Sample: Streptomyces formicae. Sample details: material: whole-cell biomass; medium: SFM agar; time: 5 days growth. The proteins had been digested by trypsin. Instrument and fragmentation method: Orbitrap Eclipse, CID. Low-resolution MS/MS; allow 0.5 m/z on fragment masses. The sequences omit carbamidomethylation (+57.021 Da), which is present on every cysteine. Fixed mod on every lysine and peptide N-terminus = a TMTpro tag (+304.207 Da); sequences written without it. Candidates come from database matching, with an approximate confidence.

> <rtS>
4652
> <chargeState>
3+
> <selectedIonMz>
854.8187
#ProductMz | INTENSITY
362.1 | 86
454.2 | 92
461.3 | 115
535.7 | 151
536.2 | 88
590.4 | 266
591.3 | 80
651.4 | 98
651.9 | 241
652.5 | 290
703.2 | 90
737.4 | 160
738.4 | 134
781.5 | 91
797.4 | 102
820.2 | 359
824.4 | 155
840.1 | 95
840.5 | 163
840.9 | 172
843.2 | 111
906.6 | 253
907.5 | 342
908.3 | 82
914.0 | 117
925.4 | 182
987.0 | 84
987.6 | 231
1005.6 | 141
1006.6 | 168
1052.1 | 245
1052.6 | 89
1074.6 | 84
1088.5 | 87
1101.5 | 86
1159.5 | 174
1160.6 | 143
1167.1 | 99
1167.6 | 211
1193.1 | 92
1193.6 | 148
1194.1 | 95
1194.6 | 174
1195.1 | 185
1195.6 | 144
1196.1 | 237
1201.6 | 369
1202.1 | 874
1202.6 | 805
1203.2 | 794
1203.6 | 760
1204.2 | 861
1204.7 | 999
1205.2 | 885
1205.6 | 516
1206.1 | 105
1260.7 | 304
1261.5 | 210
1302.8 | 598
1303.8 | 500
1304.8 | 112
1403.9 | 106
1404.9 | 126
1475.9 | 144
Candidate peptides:
1) GVEFSTYATPTVVGEIKR (almost certain)
PTMs: only the fixed ones
Elemental formula: C104[13C]14H190N24[15N]4O34
Mass error: -0.3 ppm
Explained intensity: 28%
Residues the ladder does not order: G1-V2, P10-V12, G14-K17
Fragment matches: 1302.8 [y9] | 1303.8 [y9 13C] | 907.5 [b6-18] | 1260.7 [b9] | 590.4 [b3] | 906.6 [y5] | 651.9 [y9(2+)] | 1261.5 [b9 13C] | 925.4 [b6] | 1194.6 [b17(2+)] | 1159.5 [b8] | 737.4 [b4] | 824.4 [b5] | 1160.6 [b8 13C] | 1005.6 [y6] | 914.0 [y14(2+)] | 461.3 [b2] | 1403.9 [y10] | 1088.5 [b7] | 987.0 [y15(2+)] | 908.3 [b6-18 13C] | 591.3 [b3 13C]